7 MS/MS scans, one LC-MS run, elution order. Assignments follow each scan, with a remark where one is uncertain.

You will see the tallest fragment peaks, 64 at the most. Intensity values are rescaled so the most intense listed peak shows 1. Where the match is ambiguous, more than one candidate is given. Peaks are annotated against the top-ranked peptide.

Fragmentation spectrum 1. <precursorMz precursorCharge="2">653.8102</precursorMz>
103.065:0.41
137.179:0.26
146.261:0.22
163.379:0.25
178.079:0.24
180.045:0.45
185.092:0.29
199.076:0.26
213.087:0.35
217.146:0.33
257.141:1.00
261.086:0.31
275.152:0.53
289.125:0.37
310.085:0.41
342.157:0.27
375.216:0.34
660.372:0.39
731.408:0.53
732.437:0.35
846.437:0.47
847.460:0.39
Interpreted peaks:
b2-H2O	213.087
y6	660.372
y7	731.408
y8	846.437
Possible sequences: {"ETTEDASVAVER": "good, 90%"}
Precursor mass error: +0.8 ppm

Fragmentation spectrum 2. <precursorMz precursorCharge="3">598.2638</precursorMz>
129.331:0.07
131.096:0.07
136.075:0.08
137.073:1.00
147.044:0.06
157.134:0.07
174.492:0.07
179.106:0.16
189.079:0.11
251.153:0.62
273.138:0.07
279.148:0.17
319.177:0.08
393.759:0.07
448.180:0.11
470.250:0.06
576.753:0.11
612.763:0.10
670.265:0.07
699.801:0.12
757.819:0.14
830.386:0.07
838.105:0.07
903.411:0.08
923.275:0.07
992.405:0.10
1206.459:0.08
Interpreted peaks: none
Possible sequences: no reliable match

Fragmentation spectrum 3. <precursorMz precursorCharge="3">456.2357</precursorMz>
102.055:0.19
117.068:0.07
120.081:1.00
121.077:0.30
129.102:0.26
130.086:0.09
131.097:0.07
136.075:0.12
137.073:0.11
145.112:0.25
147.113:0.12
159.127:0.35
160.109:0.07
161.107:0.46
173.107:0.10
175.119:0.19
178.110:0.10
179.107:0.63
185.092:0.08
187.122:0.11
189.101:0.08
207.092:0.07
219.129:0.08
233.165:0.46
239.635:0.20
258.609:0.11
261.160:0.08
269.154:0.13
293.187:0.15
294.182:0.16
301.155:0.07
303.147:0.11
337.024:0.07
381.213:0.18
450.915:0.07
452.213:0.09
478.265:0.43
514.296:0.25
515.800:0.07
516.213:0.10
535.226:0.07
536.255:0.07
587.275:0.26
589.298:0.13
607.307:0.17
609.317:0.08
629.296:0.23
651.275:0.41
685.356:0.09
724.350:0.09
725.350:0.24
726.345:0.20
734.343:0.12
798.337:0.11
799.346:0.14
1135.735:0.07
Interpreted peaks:
a1	102.055
immonium F	120.081
y1-H2O	129.102
y1-NH3	130.086
y1	147.113
b3-H2O²⁺	185.092
y4²⁺	239.635
b4-H2O²⁺	258.609
y2	294.182
y3	381.213
y4	478.265
b4-H2O	516.213
y5-H2O	589.298
y5	607.307
b5-H2O	629.296
Possible sequences: {"EKEM[Oxidation]ILEPSFK": "good, 95%"}
Precursor mass error: +0.2 ppm

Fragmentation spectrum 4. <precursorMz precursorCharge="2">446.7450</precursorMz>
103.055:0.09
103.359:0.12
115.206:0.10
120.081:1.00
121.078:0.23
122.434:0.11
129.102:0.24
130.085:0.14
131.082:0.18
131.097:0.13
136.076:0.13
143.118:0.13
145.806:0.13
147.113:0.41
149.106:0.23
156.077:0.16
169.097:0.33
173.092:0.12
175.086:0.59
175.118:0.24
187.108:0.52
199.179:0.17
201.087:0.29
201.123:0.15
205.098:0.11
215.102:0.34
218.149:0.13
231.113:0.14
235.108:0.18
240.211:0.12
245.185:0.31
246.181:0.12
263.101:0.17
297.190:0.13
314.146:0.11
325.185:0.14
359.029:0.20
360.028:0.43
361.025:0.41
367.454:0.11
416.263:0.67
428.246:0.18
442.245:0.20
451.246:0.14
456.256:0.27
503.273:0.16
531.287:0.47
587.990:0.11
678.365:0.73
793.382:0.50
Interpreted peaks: none
Possible sequences: no reliable match

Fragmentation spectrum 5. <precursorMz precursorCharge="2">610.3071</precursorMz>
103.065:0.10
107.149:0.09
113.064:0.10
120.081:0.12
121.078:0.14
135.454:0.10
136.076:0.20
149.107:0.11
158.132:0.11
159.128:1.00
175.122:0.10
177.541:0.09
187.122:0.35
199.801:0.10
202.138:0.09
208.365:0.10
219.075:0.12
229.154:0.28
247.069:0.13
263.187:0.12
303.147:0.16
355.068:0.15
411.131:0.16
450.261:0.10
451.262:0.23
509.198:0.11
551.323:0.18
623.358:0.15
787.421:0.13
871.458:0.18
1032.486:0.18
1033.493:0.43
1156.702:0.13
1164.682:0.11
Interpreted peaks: none
Possible sequences: unidentified

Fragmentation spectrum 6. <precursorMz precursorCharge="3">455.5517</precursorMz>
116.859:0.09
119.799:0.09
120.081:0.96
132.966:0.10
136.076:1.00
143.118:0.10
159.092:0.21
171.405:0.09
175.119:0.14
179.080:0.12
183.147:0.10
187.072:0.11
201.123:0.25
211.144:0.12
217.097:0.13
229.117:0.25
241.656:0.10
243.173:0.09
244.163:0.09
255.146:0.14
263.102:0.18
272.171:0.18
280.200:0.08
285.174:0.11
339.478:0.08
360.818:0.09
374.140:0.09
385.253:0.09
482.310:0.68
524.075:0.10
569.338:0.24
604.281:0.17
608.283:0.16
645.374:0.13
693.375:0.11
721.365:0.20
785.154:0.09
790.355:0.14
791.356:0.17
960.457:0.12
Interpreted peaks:
immonium F	120.081
immonium Y	136.076
immonium W	159.092
y1	175.119
b2	263.102
y4	604.281
y5	790.355
y7	960.457
Possible sequences: {"FDAAGIWYEHR": "fair, 80%"}

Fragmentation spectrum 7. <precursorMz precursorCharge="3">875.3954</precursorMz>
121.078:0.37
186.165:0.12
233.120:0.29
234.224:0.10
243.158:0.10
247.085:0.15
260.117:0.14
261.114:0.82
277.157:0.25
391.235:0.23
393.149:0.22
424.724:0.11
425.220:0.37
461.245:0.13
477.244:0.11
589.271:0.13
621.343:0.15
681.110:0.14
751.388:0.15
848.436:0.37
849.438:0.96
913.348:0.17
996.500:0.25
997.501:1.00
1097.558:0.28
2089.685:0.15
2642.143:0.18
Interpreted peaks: none
Possible sequences: unassigned

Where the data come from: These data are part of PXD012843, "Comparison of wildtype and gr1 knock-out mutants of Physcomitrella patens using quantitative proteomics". Sample origin: Physcomitrium patens. Recorded for this sample: material: protonema; treatment: low light; mixed genotypes: wild type background (plastid roGFP2 sensor line) and gr1 knockout. Digestion enzyme: trypsin. Acquired on Q Exactive with HCD.